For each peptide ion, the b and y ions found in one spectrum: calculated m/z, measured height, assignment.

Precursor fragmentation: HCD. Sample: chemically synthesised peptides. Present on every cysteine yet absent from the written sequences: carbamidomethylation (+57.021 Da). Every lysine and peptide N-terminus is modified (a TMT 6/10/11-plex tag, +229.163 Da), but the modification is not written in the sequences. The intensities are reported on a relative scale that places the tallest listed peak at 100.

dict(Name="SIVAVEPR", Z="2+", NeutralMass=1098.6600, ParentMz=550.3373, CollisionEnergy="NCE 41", mz_array=[175.119,272.172,317.202,401.214,430.286,500.283,529.355,571.320,600.392,670.388,699.460,783.472,828.503], intensity_array=[32,100,22,2,25,2,34,6,62,7,23,5,16], annotation=["y_1","y_2","b_1","y_3","b_2","y_4","b_3","y_5","b_4","y_6","b_5","y_7","b_6"])

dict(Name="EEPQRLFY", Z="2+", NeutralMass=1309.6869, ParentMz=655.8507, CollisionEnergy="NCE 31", mz_array=[182.081,329.150,359.213,435.238,488.255,491.780,565.314,585.308,598.335,713.367,823.446,952.489], intensity_array=[12,17,34,57,92,22,42,6,8,23,100,33], annotation=["y_1","y_2","b_1","b_5^2","b_2","b_6^2","b_7^2","b_3","y_4","b_4","y_6","y_7"])

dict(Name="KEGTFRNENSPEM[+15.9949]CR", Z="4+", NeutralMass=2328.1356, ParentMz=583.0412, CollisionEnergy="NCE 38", mz_array=[175.119,294.218,335.150,354.644,358.739,387.250,393.241,398.160,431.256,437.774,474.270,482.185,511.308,512.284,541.295,573.646,589.358,611.228,616.660,665.672,708.280,710.901,719.015,767.923,795.312,807.343,811.439,909.355,924.486], intensity_array=[48,19,21,19,42,8,31,5,15,29,60,11,37,37,90,11,6,6,100,11,23,8,5,10,8,6,11,5,11], annotation=["y_1","b_1^2","y_2","y_5^2","b_2^2","b_3^2","b_6^3","y_6^2","b_7^3","b_4^2","b_8^3","y_3","b_5^2","b_9^3","b_10^3","b_11^3","b_6^2","y_4","b_12^3","b_13^3","y_5","b_8^2","b_14^3","b_9^2","y_6","y_13^2","b_10^2","y_7","b_12^2"])

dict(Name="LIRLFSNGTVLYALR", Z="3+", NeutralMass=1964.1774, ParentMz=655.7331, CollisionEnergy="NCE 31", mz_array=[175.119,306.723,522.303,616.372,635.388,665.906,722.448,734.456,803.980,839.498,892.525,896.040], intensity_array=[67,17,17,17,33,67,100,17,67,100,17,33], annotation=["y_1","b_3^2","y_4","b_9^2","y_5","b_10^2","b_11^2","y_6","b_12^2","b_13^2","y_8","b_14^2"])

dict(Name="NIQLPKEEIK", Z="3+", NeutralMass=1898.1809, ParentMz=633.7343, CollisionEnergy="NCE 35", mz_array=[344.213,376.276,457.297,489.360,552.855,576.879,585.356,601.381,618.402,641.400,657.924,698.440,705.922,721.953,747.445,762.464,778.495,1104.703,1201.756], intensity_array=[55,36,33,22,3,14,58,100,18,19,27,36,24,21,12,8,16,2,11], annotation=["b_1","y_1","b_2","y_2","y_5^2","b_6^2","b_3","y_6^2","y_3","b_7^2","y_7^2","b_4","b_8^2","y_8^2","y_4","b_9^2","y_9^2","y_5","y_6"])

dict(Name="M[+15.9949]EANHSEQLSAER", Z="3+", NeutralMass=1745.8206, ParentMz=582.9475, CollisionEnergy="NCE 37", mz_array=[175.119,304.162,375.199,377.206,414.697,416.712,458.213,462.231,506.248,522.734,528.757,575.315,585.779,586.764,621.297,643.306,685.818,686.822,691.328,703.373,828.387,832.416,919.448,1056.507,1170.550], intensity_array=[43,4,10,3,23,1,15,49,12,13,16,49,1,12,3,3,3,1,66,60,3,76,100,6,2], annotation=["y_1","y_2","y_3","b_1","b_5^2","y_7^2","b_6^2","y_4","b_2","b_7^2","y_9^2","y_5","y_10^2","b_8^2","y_11^2","b_9^2","y_12^2","b_10^2","b_4","y_6","b_5","y_7","y_8","y_9","y_10"])

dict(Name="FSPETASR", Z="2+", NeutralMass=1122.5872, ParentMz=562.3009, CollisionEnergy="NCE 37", mz_array=[175.119,262.151,330.669,333.188,377.239,434.236,464.271,563.278,660.331,690.366,747.363,791.414,862.451,949.483], intensity_array=[100,9,3,6,36,39,51,4,40,51,51,34,26,32], annotation=["y_1","y_2","y_6^2","y_3","b_1","y_4","b_2","y_5","y_6","b_4","y_7","b_5","b_6","b_7"])

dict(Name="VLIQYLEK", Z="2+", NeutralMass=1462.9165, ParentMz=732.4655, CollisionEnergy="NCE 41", mz_array=[329.239,376.276,442.323,505.318,555.407,618.402,683.465,781.466,846.529,909.524,959.613,1022.608,1088.655,1135.692], intensity_array=[100,58,90,38,54,34,40,31,27,24,12,17,10,15], annotation=["b_1","y_1","b_2","y_2","b_3","y_3","b_4","y_4","b_5","y_5","b_6","y_6","b_7","y_7"])

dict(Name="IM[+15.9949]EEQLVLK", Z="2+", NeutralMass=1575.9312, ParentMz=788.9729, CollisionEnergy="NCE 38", mz_array=[343.254,376.276,489.360,490.290,588.428,619.332,701.512,829.571,876.433,958.613,989.518,1087.656,1088.586,1201.670,1234.691], intensity_array=[79,100,78,5,43,7,21,16,12,13,12,11,11,5,2], annotation=["b_1","y_1","y_2","b_2","y_3","b_3","y_4","y_5","b_5","y_6","b_6","y_7","b_7","b_8","y_8"])

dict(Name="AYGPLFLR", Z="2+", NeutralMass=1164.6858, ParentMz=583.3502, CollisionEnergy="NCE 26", mz_array=[175.119,288.203,301.207,435.271,464.271,521.292,645.408,702.430,731.429,865.493,878.497,991.581], intensity_array=[100,9,48,4,27,25,11,31,88,52,97,80], annotation=["y_1","y_2","b_1","y_3","b_2","b_3","y_5","y_6","b_5","y_7","b_6","b_7"])